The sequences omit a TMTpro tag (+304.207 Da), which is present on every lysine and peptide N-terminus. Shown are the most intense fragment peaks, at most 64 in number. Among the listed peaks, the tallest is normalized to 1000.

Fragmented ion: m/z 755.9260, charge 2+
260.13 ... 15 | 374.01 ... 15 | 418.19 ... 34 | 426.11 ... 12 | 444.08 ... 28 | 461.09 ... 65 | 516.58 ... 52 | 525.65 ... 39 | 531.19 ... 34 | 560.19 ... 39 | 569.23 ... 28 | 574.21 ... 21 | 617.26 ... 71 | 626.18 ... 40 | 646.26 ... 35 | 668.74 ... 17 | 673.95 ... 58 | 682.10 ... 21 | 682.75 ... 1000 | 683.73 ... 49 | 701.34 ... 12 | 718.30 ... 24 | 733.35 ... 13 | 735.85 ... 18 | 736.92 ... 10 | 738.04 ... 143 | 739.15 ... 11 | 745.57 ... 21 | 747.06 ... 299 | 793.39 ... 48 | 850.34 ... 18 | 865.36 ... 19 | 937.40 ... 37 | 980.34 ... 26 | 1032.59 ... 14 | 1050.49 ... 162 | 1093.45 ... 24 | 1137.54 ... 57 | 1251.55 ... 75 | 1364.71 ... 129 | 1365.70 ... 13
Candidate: LLDFGSLSNLQ (0.99)
PTMs: only the fixed ones
Formula: C62[13C]7H112N14[15N]2O21
Theoretical neutral mass: 1509.8363 Da
Backbone bonds with an ion: 10 of 10
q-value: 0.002
Source protein: Small ribosomal subunit protein eS17 (RPS17, P08708)
Location: 108-118
Species: Homo sapiens
Order not shown by the fragments: none
Explained peaks: 260.13: y2, 374.01: y3, 418.19: b1, 444.08: y4-NH3, 461.09: y4, 531.19: b2, 574.21: y5, 646.26: b3, 718.30: y7, 747.06: precursor-H2O++, 793.39: b4, 850.34: b5, 937.40: b6, 980.34: y9, 1050.49: b7, 1093.45: y10, 1137.54: b8, 1251.55: b9, 1364.71: b10, 1365.70: b10 M+1

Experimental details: Origin (species): Homo sapiens. The study examines how the acetyltransferase KAT8 acts within the NSL and MSL complexes in human cells. For this interactome part, FLAG-tagged NSL complex members (KANSL2, KANSL3, KAT8) were immunoprecipitated from THP-1 cells and compared with parental THP-1 cells, four replicates each, multiplexed with TMTpro. Sample details: strain: THP-1; material: cells, anti-FLAG immunoprecipitate; treatment: anti-FLAG pull-down; mixed bait: parental, FLAG-KANSL2, FLAG-KANSL3, FLAG-KAT8. Protein cleavage by trypsin. Spectra from Orbitrap Fusion Lumos, fragmentation method CID. Low-resolution MS/MS; allow 0.5 m/z on fragment masses.